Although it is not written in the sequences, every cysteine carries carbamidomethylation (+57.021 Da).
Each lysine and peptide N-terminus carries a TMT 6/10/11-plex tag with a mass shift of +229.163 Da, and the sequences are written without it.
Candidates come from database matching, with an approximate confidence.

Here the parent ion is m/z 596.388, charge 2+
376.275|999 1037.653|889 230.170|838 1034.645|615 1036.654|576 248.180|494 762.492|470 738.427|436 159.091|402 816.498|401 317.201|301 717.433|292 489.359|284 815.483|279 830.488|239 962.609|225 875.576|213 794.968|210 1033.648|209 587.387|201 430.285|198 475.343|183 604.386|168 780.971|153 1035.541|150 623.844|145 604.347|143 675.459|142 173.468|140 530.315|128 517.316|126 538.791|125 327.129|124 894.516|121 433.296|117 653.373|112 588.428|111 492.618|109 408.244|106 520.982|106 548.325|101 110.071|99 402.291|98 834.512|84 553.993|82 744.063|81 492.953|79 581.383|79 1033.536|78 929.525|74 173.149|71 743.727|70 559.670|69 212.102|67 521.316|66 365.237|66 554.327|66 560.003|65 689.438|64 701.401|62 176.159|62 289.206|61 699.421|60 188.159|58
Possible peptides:
- SISSLVK (tentative)
- SLSSIVK (tentative)
I/L variants: identical fragment masses.
Measured neutral mass: 1190.761 Da
Fragment annotation under the best match: 230.170 (whole tag), 289.206 (a1), 317.201 (b1), 376.275 (y1), 402.291 (a2), 430.285 (b2), 475.343 (y2), 517.316 (b3), 587.387 (precursor-H2O++), 588.428 (y3), 604.347 (b4), 675.459 (y4), 689.438 (a5), 699.421 (b5-H2O), 717.433 (b5), 762.492 (y5), 816.498 (b6), 875.576 (y6)

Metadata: The sample was obtained from Thermochaetoides thermophila. Recorded for this sample: strain: CGMCC 3.17990; material: mycelium; medium: CCM medium; time: 3 days growth; temperature: 30, 50 and 55 °C mixed in one TMT set; fraction: 6. Enzyme used for proteolysis: trypsin. MS/MS on Q Exactive Plus, fragmentation by HCD.